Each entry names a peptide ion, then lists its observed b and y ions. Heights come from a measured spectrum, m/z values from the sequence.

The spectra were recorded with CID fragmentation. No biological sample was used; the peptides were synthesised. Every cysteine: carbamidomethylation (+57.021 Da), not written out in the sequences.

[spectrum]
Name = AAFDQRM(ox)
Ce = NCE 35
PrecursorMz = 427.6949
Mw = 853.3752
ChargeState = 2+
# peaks
(143.081 60) "b2"
(166.053 20) "y1"
(290.150 60) "b3"
(322.154 40) "y2"
(356.658 999) "y5^2"
(392.176 70) "y6^2"
(405.177 90) "b4"
(450.213 120) "y3"
(533.235 20) "b5"
(565.240 240) "y4"
(689.337 40) "b6"
(712.308 260) "y5"

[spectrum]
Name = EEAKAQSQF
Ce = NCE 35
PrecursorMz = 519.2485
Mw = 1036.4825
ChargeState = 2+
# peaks
(166.086 527) "y1"
(259.092 55) "b2"
(294.145 111) "y2"
(329.164 55) "b6^2"
(354.687 55) "y6^2"
(372.680 83) "b7^2"
(381.177 916) "y3"
(390.206 55) "y7^2"
(436.709 999) "b8^2"
(454.727 55) "y8^2"
(458.225 139) "b4"
(509.235 111) "y4"
(580.273 361) "y5"
(657.320 194) "b6"
(708.367 305) "y6"
(744.352 83) "b7"
(779.405 166) "y7"
(872.411 305) "b8"

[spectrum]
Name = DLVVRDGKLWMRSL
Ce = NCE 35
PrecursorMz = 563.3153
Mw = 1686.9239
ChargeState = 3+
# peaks
(219.134 10) "y2"
(229.118 150) "b2"
(328.187 80) "b3"
(346.681 30) "y5^2"
(349.695 10) "b6^2"
(375.235 70) "y3"
(403.223 90) "y6^2"
(427.255 40) "b4"
(442.253 60) "b8^2"
(467.271 50) "y7^2"
(495.781 709) "y8^2"
(498.795 470) "b9^2"
(506.276 500) "y4"
(553.295 30) "y9^2"
(583.356 80) "b5"
(591.835 70) "b10^2"
(631.345 100) "y10^2"
(657.355 60) "b11^2"
(680.880 579) "y11^2"
(692.355 739) "y5"
(698.383 529) "b6"
(730.414 999) "y12^2"
(735.406 20) "b12^2"
(755.405 40) "b7"
(778.922 80) "b13^2"
(786.956 20) "y13^2"
(805.439 300) "y6"
(883.500 230) "b8"
(990.555 20) "y8"
(996.584 20) "b9"

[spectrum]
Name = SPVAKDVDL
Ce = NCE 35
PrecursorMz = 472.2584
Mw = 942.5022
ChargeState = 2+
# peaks
(185.092 220) "b2"
(247.129 290) "y2"
(284.160 280) "b3"
(330.682 20) "y6^2"
(346.197 10) "y3"
(349.198 30) "b7^2"
(355.198 160) "b4"
(380.216 370) "y7^2"
(406.711 689) "b8^2"
(428.742 839) "y8^2"
(483.293 40) "b5"
(589.319 350) "y5"
(598.320 50) "b6"
(660.356 999) "y6"
(697.388 430) "b7"
(759.425 689) "y7"
(812.415 589) "b8"
(856.477 10) "y8"

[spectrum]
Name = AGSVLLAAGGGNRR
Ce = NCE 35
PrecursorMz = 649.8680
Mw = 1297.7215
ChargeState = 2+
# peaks
(216.098 54) "b3"
(315.166 109) "b4"
(331.220 54) "y2"
(344.186 36) "y7^2"
(379.704 91) "y8^2"
(428.250 272) "b5"
(436.246 182) "y9^2"
(492.789 164) "y10^2"
(502.284 36) "y4"
(541.334 182) "b6"
(542.323 454) "y11^2"
(559.306 73) "y5"
(585.839 236) "y12^2"
(612.372 127) "b7"
(614.349 36) "y13^2"
(616.327 254) "y6"
(683.409 36) "b8"
(687.365 200) "y7"
(740.430 54) "b9"
(758.402 272) "y8"
(854.473 999) "b11"
(871.486 164) "y9"
(968.516 182) "b12"
(984.570 73) "y10"
(1124.617 327) "b13"

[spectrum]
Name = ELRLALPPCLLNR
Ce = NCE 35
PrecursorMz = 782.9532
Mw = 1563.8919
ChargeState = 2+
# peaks
(243.134 10) "b2"
(399.235 60) "b3"
(402.246 10) "y3"
(435.237 30) "y7^2"
(491.779 20) "y8^2"
(512.319 20) "b4"
(515.330 30) "y4"
(582.334 30) "b10^2"
(583.356 40) "b5"
(638.876 40) "b11^2"
(661.890 60) "y11^2"
(675.361 30) "y5"
(696.440 200) "b6"
(718.432 999) "y12^2"
(772.413 40) "y6"
(793.493 10) "b7"
(869.466 330) "y7"
(890.546 10) "b8"
(982.550 70) "y8"
(1050.576 20) "b9"
(1053.587 80) "y9"
(1163.661 20) "b10"
(1166.671 140) "y10"
(1276.745 20) "b11"
(1390.787 50) "b12"

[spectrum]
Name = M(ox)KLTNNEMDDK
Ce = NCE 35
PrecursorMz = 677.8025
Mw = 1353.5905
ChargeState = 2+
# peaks
(637.250 999) "y5"
(966.383 999) "y8"
(1079.467 999) "y9"
(1093.465 666) "b9"

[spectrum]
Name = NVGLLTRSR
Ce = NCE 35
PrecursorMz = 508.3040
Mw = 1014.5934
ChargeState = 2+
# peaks
(175.119 450) "y1"
(214.119 500) "b2"
(260.154 50) "y4^2"
(262.151 250) "y2"
(271.140 999) "b3"
(316.696 50) "y5^2"
(373.238 300) "y6^2"
(377.732 100) "b7^2"
(384.224 250) "b4"
(401.748 549) "y7^2"
(418.252 100) "y3"
(421.248 100) "b8^2"
(451.283 500) "y8^2"
(497.308 300) "b5"
(519.300 300) "y4"
(598.356 100) "b6"
(632.384 500) "y5"
(745.468 200) "y6"
(754.457 350) "b7"
(802.489 350) "y7"
(841.489 699) "b8"

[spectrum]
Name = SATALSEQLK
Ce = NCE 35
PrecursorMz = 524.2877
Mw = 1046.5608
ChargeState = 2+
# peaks
(260.197 111) "y2"
(331.161 111) "b4"
(359.211 74) "y6^2"
(388.255 74) "y3"
(444.245 370) "b5"
(445.253 851) "y8^2"
(480.772 74) "y9^2"
(517.298 222) "y4"
(604.330 999) "y5"
(660.320 37) "b7"
(717.414 592) "y6"
(788.451 407) "y7"
(889.499 296) "y8"
(901.463 222) "b9"